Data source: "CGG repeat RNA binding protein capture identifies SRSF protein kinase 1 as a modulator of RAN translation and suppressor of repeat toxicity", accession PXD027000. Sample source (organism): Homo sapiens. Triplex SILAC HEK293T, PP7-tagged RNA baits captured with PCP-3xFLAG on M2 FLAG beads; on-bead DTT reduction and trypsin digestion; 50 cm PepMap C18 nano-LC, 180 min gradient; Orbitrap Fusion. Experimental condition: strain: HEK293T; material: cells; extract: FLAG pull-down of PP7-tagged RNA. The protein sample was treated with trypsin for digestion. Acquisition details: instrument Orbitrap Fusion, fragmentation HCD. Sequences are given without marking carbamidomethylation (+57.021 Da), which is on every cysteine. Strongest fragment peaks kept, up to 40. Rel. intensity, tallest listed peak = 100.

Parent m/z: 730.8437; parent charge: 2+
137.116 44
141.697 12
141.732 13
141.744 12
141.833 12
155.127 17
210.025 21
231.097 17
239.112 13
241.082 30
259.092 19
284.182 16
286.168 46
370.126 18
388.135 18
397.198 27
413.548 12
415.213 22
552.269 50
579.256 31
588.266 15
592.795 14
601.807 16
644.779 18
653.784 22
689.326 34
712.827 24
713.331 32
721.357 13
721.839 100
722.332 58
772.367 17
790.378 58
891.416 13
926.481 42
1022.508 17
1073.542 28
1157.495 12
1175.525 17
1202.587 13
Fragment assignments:
  155.127 y1
  286.168 y2
  415.213 y3
  552.269 y4
  689.326 y5
  790.378 y6
  926.481 y7
  1073.542 y8
  1202.587 y9
  601.807 y9^2
  259.092 b2
  388.135 b3
  772.367 b6
  1175.525 b9
  588.266 b9^2
  653.784 b10^2
  137.116 y1-18
  397.198 y3-18
  592.795 y9-18^2
  241.082 b2-18
  370.126 b3-18
  891.416 b7-18
  1157.495 b9-18
  579.256 b9-18^2
  644.779 b10-18^2
  231.097 a2
  721.839 precursor-18^2
  722.332 precursor-17^2
Likeliest peptide: EEEFK[+8.0142]THHEMK[+8.0142] [near certain, 99%]
Precursor mass error: -0.6 ppm
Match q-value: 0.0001
Protein's organism: Homo sapiens
Observed mass: 1459.673 Da
Order taken from the database: none